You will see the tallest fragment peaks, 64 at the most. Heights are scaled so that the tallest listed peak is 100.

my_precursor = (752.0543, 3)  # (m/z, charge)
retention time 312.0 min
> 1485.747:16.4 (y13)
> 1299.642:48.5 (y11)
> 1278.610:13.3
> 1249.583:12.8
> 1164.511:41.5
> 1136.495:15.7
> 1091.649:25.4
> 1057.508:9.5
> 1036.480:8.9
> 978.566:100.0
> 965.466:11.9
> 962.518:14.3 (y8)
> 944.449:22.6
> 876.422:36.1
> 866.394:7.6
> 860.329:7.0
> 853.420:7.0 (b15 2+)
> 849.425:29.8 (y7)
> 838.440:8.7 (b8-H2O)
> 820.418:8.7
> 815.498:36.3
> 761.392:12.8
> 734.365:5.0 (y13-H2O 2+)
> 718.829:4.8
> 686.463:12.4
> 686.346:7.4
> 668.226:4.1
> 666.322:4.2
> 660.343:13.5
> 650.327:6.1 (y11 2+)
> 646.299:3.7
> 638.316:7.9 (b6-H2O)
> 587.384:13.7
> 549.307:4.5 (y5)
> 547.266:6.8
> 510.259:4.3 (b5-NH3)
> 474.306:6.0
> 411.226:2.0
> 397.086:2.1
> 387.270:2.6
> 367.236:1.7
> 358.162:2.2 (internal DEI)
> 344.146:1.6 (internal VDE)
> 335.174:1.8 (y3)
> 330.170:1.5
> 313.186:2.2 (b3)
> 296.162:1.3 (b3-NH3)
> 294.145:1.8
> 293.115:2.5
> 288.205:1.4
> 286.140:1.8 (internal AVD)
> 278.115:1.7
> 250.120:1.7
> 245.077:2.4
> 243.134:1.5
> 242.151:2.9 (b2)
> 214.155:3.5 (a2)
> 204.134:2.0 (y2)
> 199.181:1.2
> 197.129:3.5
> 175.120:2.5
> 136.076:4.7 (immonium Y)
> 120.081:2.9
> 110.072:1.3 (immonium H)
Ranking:
* QLAVDEISVSSYLYHTLMGK	strong
Modifications: none | Formula: C101H160N24O32S | Calculated mass: 2253.1351 Da | Backbone bonds with an ion: 9 of 19 | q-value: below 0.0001

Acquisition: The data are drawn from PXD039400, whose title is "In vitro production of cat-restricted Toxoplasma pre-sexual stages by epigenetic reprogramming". Species in the dataset: Homo sapiens and Toxoplasma gondii RH. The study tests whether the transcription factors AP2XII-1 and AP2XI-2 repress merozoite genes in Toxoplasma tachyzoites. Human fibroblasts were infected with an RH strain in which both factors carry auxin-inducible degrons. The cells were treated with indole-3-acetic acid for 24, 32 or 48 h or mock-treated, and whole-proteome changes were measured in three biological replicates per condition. Experimental condition: strain: RH AP2XII-1 mAID / AP2XI-2 mAID; material: infected human foreskin fibroblast cells; genotype: AP2XII-1 and AP2XI-2 conditional double knockdown (auxin-inducible degron); treatment: indole-3-acetic acid (AP2 depletion); time: 48 h; medium: DMEM with 10% fetal bovine serum. Digestion protease: trypsin. Instrument | Q Exactive HF.